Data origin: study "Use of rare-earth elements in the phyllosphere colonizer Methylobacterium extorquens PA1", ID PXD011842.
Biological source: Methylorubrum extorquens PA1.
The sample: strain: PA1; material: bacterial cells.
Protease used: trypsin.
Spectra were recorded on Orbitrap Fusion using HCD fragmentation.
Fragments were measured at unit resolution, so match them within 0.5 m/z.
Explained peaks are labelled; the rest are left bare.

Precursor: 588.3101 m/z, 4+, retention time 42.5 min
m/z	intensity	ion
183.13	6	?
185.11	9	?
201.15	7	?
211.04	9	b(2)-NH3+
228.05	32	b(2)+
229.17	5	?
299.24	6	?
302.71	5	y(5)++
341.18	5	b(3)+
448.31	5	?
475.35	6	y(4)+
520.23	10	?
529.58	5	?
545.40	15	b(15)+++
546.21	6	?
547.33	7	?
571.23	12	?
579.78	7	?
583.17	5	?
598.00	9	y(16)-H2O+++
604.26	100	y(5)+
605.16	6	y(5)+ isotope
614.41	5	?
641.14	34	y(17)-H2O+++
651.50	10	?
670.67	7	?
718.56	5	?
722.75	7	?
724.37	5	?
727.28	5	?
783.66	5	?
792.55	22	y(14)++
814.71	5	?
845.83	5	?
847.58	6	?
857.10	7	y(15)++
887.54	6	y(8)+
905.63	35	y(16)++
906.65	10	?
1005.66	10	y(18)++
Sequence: LNIAEPESTAHYHGLIEATKR
Probability correct: 90%
PTMs: none | Calculated monoisotopic mass: 2349.2077 Da | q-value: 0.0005 | Observed mass: 2349.211 Da